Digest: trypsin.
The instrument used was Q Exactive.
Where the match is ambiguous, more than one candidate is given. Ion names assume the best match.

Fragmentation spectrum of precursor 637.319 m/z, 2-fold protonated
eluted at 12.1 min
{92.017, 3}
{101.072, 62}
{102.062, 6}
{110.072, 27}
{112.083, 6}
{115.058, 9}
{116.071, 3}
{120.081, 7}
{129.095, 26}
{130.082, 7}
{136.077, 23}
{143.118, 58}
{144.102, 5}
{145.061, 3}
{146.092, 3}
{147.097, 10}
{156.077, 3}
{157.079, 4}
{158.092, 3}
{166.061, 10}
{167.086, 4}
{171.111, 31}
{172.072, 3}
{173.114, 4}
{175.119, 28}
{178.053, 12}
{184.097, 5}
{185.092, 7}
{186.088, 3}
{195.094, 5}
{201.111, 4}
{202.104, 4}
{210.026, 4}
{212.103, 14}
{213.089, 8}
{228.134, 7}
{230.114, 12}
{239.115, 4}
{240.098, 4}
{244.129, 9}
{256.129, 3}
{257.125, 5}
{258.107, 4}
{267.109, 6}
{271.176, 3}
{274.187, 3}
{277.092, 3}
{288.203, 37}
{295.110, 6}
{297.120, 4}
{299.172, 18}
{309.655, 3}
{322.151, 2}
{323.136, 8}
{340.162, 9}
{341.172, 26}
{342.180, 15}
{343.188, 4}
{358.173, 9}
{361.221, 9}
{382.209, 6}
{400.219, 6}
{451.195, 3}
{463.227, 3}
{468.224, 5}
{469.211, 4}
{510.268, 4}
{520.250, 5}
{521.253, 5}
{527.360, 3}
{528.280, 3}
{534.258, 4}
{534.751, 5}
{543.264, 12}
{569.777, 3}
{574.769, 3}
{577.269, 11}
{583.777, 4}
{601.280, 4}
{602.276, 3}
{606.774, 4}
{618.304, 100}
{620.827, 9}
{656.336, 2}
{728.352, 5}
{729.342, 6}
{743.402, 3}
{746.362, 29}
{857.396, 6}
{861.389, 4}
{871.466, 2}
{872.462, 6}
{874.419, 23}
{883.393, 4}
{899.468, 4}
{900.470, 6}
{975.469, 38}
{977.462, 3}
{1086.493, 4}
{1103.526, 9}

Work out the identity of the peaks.
ion	m/z
y1 +R	175.119
y2 +V	274.187
y3 +S	361.221
y4 +C(cam)	521.253
y5 +P	618.304
y5(2+)	309.655
y6 +Q	746.362
y7 +Q	874.419
y8 +T	975.469
y9 +Q	1103.526
b2 +AV	171.111
b3 +Q	299.172
b4 +T	400.219
b5 +Q	528.280
b6 +Q	656.336
y1-17	158.092
y5-17	601.280
y6-18	728.352
y6-17	729.342
y7-17	857.396
y9-17	1086.493
y9-18(2+)	543.264
b4-18	382.209
b5-18	510.268
a2	143.118
a3	271.176
internal QT-18	212.103
internal VQ	228.134
internal QT	230.114
internal QQ	257.125
internal QTQ-18	340.162
internal QTQ	358.173
immonium Q	101.072

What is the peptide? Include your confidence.
AVQTQQPC(cam)SVR, firm

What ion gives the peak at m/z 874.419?
That's y7 at m/z 874.419, in other words the last 7 residues (QQPCSVR), charge 1+.

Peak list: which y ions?
y1, y2, y3, y4, y5, y6, y7, y8 and y9.

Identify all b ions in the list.
b2, b3, b4, b5 and b6.

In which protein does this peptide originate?
Serine/threonine-protein kinase WNK2 (Wnk2, Q3UH66), residues 1939 to 1949.